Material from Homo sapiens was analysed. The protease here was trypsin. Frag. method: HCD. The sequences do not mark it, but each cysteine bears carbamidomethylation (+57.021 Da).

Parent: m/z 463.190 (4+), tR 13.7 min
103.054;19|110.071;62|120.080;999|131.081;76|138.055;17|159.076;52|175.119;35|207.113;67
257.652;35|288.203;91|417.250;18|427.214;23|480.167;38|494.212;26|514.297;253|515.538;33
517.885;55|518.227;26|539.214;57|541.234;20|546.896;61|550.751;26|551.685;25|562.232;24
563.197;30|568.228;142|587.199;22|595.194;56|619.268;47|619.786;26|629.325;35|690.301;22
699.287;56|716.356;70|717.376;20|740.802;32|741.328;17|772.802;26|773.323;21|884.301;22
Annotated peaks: imm(H) (110.071) | imm(F) (120.080) | int SA-28 (131.081) | int SA (159.076) | y1 (175.119) | a2 (207.113) | y4(2+) (257.652) | y2 (288.203) | y3 (417.250) | y7(2+) (427.214) | y4 (514.297) | y12(3+) (515.538) | y13(3+) (539.214) | y14(3+) (568.228) | b5-18 (595.194) | y10(2+) (619.268) | y5 (629.325) | y11(2+) (699.287) | y6 (716.356) | y12-64(2+) (740.802) | y12(2+) (772.802)
Leading candidate: FSAM(ox)CHSCHSDPEIR (99%)
From protein: Protein EFR3 homolog A (EFR3A, Q14156) | Protein's organism: Homo sapiens | Observed mass: 1848.731 Da | Residues whose order the peaks leave open: H6-C8